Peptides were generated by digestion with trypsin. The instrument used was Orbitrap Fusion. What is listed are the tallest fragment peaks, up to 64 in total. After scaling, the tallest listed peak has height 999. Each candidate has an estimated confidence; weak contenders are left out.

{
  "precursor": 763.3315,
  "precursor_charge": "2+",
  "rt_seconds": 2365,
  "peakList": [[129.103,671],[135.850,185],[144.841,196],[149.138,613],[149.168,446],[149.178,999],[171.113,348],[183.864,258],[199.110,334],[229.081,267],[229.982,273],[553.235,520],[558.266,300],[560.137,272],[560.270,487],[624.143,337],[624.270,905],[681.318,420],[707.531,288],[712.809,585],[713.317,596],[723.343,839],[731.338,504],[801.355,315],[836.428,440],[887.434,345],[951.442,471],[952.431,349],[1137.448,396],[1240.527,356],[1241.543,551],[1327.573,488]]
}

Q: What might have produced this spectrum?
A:
1. TPSC(+58.01)QDIVAGDM(+15.99)SK | near certain

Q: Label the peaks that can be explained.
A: 129.103: y1-H2O, 171.113: a2, 199.110: b2, 553.235: y5, 560.270: y6-CH4SO, 624.270: y6, 712.809: y13(2+), 713.317: y13(2+) iso1, 723.343: y7, 731.338: prec-CH4SO(2+), 836.428: y8, 951.442: y9, 1240.527: y11, 1327.573: y12